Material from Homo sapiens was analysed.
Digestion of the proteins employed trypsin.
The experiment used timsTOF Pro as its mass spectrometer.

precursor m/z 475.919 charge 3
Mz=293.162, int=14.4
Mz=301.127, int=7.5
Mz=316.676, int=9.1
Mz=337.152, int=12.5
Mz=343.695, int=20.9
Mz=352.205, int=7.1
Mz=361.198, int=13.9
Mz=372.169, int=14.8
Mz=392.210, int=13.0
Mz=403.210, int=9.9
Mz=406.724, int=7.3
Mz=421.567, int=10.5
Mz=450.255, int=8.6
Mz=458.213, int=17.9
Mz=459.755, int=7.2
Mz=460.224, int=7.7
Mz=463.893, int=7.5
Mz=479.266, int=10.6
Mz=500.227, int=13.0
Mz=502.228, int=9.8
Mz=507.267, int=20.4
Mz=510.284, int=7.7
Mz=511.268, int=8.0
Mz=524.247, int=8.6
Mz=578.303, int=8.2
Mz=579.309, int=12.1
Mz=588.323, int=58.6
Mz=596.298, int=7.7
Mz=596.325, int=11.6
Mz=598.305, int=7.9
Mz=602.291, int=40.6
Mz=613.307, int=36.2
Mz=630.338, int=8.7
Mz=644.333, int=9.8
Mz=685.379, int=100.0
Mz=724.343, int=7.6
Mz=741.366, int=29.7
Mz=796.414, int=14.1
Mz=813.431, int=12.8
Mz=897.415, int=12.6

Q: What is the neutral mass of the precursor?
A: Result 1424.735 Da; calc: (m/z − 1.00728) × 3.

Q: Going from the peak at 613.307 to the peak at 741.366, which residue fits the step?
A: A difference of 128.059 is observed; it matches glutamine (Q), residue mass 128.059.

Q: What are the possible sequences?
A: YAHQLQPIHYR - 0.99

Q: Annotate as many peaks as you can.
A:
int(HY) 301.127
b3 372.169
y3-NH3 458.213
b4 500.227
int(HQLQ) 507.267
int(PIHY) 511.268
y4 588.323
y9++ 596.325
b5 613.307
y5 685.379
b6-NH3 724.343
b6 741.366
y6-NH3 796.414
y6 813.431

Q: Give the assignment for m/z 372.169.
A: Ion: b3. m/z: 372.169. Corresponds to the first 3 residues (YAH), charge 1+.

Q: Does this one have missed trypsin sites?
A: No missed sites.